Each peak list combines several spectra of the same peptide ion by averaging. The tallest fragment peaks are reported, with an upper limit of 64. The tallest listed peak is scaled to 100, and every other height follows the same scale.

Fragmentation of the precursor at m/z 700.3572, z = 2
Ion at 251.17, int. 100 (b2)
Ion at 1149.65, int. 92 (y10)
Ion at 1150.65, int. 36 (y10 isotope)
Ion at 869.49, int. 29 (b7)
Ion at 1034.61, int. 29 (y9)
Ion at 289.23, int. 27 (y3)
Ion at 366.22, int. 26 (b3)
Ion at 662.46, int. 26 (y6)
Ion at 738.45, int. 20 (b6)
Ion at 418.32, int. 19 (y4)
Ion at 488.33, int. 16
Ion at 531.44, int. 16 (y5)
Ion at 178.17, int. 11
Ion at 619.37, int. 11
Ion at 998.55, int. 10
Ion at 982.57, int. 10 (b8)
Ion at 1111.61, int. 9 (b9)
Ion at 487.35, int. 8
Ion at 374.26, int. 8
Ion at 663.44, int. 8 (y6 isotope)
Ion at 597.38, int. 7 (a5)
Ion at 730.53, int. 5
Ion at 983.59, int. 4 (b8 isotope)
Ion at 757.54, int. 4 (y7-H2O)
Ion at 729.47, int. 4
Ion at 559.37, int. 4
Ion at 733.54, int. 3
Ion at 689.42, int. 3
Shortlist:
* IHDQMIMLEAAK	firm
PTMs: none | Calculated mass: 1398.6999 Da

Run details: The sample analysed here came from Zea mays. Fragmented using HCD. Fragment masses are of low resolution, good to about 0.5 m/z.